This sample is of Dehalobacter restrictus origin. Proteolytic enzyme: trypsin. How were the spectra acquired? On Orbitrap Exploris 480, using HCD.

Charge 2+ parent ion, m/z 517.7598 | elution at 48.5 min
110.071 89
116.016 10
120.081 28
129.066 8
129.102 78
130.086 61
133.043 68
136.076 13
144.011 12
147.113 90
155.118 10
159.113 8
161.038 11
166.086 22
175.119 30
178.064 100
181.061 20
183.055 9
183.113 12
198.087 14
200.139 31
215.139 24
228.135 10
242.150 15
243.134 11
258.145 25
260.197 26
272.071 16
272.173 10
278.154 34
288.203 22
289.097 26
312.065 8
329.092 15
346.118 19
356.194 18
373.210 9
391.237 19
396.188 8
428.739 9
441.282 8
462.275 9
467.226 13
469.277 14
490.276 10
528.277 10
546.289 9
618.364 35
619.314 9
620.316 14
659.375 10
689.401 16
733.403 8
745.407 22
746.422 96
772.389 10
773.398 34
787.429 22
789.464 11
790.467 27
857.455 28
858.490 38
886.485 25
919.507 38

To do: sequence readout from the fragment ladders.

The precursor at m/z 517.7598, charge 2+, has a neutral mass of 1033.505 Da.

y ions, from the C-terminus, starting at water plus a proton (19.018):
y1 147.113: +128.095 = K
y2 278.154: +131.041 = M
y3 391.237: +113.083 = L/I
y4 462.275: +71.038 = A
y 618.364: +156.089 = a gap that may be R, or G + V (this step gives no order)
y 689.401: +71.037 = A
y 746.422: +57.021 = G
The gap from the last y ion to the whole peptide (MH+) is 288.09, which corresponds to a gap that may be C(+57.02) + Q (this step gives no order)

b series read N-terminus first; origin at a proton (1.007):
b2 289.097: +288.090 = a gap that may be C(+57.02) + Q (this step gives no order)
b3 346.118: +57.021 = G

The steps fix [288.090 Da]GA[156.089 Da]ALMK, where a mass stands for residues that they leave open. I and L are not distinguished.

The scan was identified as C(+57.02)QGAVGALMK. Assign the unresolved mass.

Gap 288.090 -> C(+57.02)Q (288.089)
Gap 156.089 -> VG (156.090)
The whole peptide comes to 1033.505 Da, against 1033.505 measured.

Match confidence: 99%
Peak annotations: {"y1 +K": 147.113, "y2 +M": 278.154, "y3 +L": 391.237, "y4 +A": 462.275, "y6 +VG": 618.364, "y7 +A": 689.401, "y8 +G": 746.422, "b2 +C(+57.02)Q": 289.097, "b3 +G": 346.118, "y1-H2O": 129.102, "y1-NH3": 130.086, "y9-NH3": 857.455, "b2-NH3": 272.071, "b3-NH3": 329.092, "a1": 133.043, "internal-GAV": 228.135, "internal-GAL": 242.150, "internal-QGAV": 356.194}